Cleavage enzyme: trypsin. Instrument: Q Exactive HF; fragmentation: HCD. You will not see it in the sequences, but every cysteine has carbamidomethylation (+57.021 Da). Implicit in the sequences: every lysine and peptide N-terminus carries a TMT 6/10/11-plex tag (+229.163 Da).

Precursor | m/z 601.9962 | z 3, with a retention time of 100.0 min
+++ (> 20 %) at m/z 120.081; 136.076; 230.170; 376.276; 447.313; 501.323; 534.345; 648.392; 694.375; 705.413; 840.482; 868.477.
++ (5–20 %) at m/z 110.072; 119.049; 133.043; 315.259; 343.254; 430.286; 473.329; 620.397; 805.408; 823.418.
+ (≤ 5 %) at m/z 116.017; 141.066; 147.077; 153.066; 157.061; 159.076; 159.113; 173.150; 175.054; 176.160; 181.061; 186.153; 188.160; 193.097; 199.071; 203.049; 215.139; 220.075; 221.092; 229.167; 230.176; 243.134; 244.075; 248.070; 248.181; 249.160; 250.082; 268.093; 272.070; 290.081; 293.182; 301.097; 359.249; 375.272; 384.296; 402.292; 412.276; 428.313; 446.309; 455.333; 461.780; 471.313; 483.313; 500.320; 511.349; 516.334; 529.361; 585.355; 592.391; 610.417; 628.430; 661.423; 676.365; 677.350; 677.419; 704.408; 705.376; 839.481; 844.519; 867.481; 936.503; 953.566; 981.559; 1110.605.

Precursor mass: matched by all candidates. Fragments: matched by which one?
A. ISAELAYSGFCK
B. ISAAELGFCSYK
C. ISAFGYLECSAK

Candidate C. Matched fragment ions of the b and y series: 4 for A, 4 for B and 14 for C.

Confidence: almost certain
Interpreted peaks: y1 +K at 376.28, y2 +A at 447.31, y3 +S at 534.35, y4 +C at 694.38, y5 +E at 823.42, y6 +L at 936.50, b1 +I at 343.25, b2 +S at 430.29, b3 +A at 501.32, b4 +F at 648.39, b5 +G at 705.41, b6 +Y at 868.48, b7 +L at 981.56, b8 +E at 1110.61, y1-NH3 at 359.25, y3-H2O at 516.33, y4-H2O at 676.37, y4-NH3 at 677.35, y5-H2O at 805.41, b2-H2O at 412.28, b3-H2O at 483.31, a1 at 315.26, a2 at 402.29, a3 at 473.33, a4 at 620.40, a5 at 677.42, a6 at 840.48, a7 at 953.57, internal SA-H2O at 141.07, internal SA at 159.08, internal GY-CO at 193.10, internal LE-CO at 215.14, internal CS-CO at 220.08, internal GY at 221.09, internal LE at 243.13, internal CS at 248.07, internal EC-H2O at 272.07, internal EC at 290.08, imm F at 120.08, imm C(cam) at 133.04, imm Y at 136.08, intact tag at 230.17